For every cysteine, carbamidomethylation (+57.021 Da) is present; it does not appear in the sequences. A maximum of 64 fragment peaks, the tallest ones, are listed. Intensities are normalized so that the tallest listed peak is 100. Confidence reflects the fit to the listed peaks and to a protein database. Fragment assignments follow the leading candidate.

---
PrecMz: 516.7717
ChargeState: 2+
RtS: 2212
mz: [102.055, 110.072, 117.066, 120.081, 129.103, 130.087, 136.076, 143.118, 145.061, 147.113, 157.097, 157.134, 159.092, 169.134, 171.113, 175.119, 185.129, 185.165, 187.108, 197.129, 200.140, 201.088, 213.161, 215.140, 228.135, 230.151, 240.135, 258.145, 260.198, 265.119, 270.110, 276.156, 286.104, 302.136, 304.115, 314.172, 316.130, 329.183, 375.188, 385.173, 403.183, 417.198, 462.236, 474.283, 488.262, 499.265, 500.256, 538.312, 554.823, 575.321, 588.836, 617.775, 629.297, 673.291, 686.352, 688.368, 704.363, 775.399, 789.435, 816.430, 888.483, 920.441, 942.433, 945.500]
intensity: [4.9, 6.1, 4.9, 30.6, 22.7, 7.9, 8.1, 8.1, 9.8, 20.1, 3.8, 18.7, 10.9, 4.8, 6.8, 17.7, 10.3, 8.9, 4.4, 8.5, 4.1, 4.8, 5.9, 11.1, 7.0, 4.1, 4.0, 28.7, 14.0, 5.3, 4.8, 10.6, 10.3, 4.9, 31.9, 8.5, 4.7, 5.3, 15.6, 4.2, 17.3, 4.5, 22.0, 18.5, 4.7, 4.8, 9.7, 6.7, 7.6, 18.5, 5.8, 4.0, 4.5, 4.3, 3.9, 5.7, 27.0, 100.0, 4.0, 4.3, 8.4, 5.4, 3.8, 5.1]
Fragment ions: [(147.113, "y1"), (276.156, "y2"), (462.236, "y3"), (575.321, "y4"), (704.363, "y5"), (775.399, "y6"), (888.483, "y7"), (945.500, "y8"), (145.061, "b2"), (258.145, "b3"), (329.183, "b4"), (129.103, "y1-H2O"), (130.087, "y1-NH3"), (686.352, "y5-H2O"), (240.135, "b3-H2O"), (117.066, "a2"), (230.151, "a3"), (143.118, "int(GI-CO)"), (157.134, "int(IA-CO)"), (171.113, "int(GI)"), (185.129, "int(IA)"), (201.088, "int(AE)"), (314.172, "int(IAE)"), (316.130, "int(WE)"), (102.055, "imm(E)"), (159.092, "imm(W)")]
Sequences that fit: {"SGIAEIWEK": "high, 99%"}
Chemical formula: C47H73N11O15 | Mass error: +0.1 ppm | Bond coverage: 8 of 8

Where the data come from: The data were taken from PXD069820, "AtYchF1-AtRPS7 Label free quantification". The sample analysed here came from Arabidopsis thaliana. Recorded for this sample: material: whole seedlings; time: 11 days old. The digesting enzyme was trypsin. Instrument: Orbitrap Fusion Lumos; fragmentation: HCD.